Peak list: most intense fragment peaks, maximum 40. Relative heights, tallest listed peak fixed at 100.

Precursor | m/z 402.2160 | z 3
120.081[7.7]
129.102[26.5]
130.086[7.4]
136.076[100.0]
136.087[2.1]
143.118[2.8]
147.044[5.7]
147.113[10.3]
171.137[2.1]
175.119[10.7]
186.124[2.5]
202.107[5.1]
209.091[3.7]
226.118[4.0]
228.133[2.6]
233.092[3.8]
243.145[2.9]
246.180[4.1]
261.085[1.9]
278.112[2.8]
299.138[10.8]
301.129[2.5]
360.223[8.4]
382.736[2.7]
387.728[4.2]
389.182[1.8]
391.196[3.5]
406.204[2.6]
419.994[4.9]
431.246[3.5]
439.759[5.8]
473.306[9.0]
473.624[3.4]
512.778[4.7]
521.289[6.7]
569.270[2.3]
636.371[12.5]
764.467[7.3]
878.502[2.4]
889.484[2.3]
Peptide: YYNKYINVK
Chance of being right: 99%
PTMs: none
Chemical formula: C58H85N13O15
Backbone bonds with an ion: 8 of 8
From protein: ATP synthase F(0) complex subunit f, mitochondrial (ATP5MF, P56134)
Residues: 51-59
Species: Homo sapiens
Matched peaks:
| m/z | ion |
|---|---|
| 147.11 | y1 |
| 246.18 | y2 |
| 360.22 | y3 |
| 473.31 | y4 |
| 636.37 | y5 |
| 764.47 | y6 |
| 382.74 | y6++ |
| 878.50 | y7 |
| 439.76 | y7++ |
| 521.29 | y8++ |
| 569.27 | b4 |
| 129.10 | y1-H2O |
| 130.09 | y1-NH3 |
| 431.25 | y7-NH3++ |
| 512.78 | y8-NH3++ |
| 299.14 | a2 |
| 228.13 | internal IN |
| 243.15 | internal NK |
| 278.11 | internal YN |
| 391.20 | internal YIN |
| 136.08 | imm(Y) |

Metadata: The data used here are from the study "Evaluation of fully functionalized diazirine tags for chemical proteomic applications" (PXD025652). The analysed material came from Homo sapiens. Protease: trypsin. Precursors were fragmented using HCD; instrument: Orbitrap Fusion Lumos.